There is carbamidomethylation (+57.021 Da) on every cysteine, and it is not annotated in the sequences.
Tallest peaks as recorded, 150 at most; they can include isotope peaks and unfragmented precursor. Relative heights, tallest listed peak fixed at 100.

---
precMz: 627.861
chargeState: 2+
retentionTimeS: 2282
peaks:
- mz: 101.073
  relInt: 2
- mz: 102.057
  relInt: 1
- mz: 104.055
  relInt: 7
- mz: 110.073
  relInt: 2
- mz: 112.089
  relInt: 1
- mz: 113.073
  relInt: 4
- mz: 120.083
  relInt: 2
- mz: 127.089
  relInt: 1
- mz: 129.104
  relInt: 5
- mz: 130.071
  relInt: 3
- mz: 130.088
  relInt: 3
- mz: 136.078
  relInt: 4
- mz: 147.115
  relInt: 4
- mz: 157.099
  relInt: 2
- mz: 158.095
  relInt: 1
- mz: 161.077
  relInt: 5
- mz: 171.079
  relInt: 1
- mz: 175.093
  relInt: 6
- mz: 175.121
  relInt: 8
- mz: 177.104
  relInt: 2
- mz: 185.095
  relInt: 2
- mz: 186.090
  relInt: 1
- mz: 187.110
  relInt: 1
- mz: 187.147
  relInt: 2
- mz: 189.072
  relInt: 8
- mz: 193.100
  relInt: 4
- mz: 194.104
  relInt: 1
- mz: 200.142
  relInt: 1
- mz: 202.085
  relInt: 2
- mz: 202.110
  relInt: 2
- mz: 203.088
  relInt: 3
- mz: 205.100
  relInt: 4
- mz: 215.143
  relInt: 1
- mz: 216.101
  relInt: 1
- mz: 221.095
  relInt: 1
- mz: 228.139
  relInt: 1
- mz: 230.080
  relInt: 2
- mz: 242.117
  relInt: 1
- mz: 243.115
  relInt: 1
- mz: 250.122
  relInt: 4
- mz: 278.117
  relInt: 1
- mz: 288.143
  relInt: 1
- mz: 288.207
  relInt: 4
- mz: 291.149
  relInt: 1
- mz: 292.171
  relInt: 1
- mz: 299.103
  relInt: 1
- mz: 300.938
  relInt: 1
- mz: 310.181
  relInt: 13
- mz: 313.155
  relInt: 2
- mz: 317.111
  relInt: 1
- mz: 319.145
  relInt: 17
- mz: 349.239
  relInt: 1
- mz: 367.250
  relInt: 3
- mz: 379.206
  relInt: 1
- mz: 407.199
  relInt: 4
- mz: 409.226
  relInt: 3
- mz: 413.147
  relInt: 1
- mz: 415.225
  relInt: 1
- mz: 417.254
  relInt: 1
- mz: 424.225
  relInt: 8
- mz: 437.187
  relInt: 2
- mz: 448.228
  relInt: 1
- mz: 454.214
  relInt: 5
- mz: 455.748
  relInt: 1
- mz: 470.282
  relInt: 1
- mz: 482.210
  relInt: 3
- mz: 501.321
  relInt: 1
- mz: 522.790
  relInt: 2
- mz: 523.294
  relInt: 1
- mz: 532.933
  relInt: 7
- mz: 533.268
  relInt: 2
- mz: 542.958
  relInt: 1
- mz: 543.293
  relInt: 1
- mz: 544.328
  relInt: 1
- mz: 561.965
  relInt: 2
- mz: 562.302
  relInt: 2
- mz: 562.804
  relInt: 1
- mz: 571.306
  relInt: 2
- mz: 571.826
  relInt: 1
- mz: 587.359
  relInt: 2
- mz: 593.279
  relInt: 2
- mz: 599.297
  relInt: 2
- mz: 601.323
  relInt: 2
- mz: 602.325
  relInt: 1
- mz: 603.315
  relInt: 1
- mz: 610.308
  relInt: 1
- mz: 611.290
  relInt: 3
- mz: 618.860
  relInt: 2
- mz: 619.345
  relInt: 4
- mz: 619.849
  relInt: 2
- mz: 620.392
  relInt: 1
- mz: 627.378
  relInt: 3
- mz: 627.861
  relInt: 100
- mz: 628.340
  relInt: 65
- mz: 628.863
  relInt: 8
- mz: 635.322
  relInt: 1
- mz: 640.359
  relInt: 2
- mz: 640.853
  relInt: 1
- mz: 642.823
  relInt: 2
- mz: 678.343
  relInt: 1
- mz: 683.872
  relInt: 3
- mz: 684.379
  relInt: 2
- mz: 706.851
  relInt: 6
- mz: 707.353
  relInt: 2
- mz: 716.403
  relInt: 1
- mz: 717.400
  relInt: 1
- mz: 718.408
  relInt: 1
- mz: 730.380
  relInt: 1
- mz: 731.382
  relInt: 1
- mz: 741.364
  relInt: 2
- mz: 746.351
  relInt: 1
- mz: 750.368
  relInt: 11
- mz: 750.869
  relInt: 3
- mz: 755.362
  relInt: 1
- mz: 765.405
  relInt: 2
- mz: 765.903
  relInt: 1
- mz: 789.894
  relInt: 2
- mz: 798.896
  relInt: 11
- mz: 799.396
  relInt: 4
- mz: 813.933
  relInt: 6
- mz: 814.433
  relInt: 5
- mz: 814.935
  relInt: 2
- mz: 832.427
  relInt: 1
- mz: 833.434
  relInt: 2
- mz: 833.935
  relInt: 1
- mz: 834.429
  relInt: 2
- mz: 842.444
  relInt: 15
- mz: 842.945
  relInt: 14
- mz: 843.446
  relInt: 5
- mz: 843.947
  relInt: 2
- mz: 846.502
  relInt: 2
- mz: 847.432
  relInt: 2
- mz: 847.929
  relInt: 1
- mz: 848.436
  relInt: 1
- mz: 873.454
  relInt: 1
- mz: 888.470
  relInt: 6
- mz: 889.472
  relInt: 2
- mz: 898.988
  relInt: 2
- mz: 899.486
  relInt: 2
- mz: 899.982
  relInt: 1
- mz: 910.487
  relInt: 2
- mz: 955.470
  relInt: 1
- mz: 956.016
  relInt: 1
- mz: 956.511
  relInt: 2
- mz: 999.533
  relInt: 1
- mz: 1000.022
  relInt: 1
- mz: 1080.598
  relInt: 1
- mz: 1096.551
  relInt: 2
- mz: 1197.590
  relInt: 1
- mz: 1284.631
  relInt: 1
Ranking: {"IPRPGVPESFR": "90%"}
PTMs: none
Elemental formula: C57H91N17O15
Monoisotopic mass: 1253.6881 Da
Explained intensity: 25%
Neutral mass: 1253.707 Da
Stretches of unproven order: I1-P2, P4-V6, P7-E8, S9-F10
Ion assignments: 175.12 [y(1)], 409.23 [y(3)], 635.32 [y(5)], 888.47 [y(8)], 522.79 [y(9)²⁺], 367.25 [b(3)], 620.39 [b(6)], 846.50 [b(8)], 1080.60 [b(10)], 158.10 [y(1)-NH3], 349.24 [b(3)-H2O], 618.86 [precursor-H2O²⁺], 619.35 [precursor-NH3²⁺], 627.86 [precursor²⁺], 102.06 [Imm-E], 112.09 [Imm-R-NH3], 120.08 [Imm-F], 523.29 [y(9)²⁺ 13C], 619.85 [precursor-NH3²⁺ 13C], 889.47 [y(8) 13C]
Probable second peptide in the scan: RLEAMQESTDSEVQVR, charge 3, m/z 626.65; its peaks: 470.28 [b(4)], 501.32 [y(4)], 601.32 [b(5)], 717.40 [y(6)], 832.43 [y(7)]

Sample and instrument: Recorded for this sample: material: bacterial cells; medium: meat simulation medium; time: exponential growth phase. Proteins were subjected to digestion with trypsin. Peptides were fragmented with HCD and the spectra were recorded on Q Exactive HF-X.